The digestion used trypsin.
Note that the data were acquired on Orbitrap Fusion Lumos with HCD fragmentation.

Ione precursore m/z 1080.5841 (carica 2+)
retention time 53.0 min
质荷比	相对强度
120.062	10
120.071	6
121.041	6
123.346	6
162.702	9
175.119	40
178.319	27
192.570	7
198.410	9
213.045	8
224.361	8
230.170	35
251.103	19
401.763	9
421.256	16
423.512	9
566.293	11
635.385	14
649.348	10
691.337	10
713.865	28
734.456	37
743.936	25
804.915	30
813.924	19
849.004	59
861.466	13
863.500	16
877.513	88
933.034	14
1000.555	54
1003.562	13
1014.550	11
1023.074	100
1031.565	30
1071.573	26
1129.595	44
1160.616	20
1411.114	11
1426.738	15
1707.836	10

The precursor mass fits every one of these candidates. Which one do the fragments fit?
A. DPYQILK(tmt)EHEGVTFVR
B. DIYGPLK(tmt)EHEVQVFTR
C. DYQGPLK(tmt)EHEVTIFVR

Option: C; peptide: DYQGPLK(tmt)EHEVTIFVR.

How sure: secure
What each peak is: 175.119 (y1 +R); 421.256 (y3 +FV); 635.385 (y5 +TI); 734.456 (y6 +V); 863.500 (y7 +E); 1000.555 (y8 +H); 1129.595 (y9 +E); 743.936 (y10++ +K(tmt)); 849.004 (y12++ +PL); 877.513 (y13++ +G); 1023.074 (y15++ +YQ); 1031.565 (b7); 1160.616 (b8 +E); 649.348 (b9++ +H); 1426.738 (b10 +E); 713.865 (b10++); 813.924 (b12++ +VT); 933.034 (y14-NH3++); 1014.550 (b7-NH3); 804.915 (b12-H2O++); 861.466 (b13-H2O++); 251.103 (a2); 1071.573 (precursor-H2O++); 230.170 (intact tag)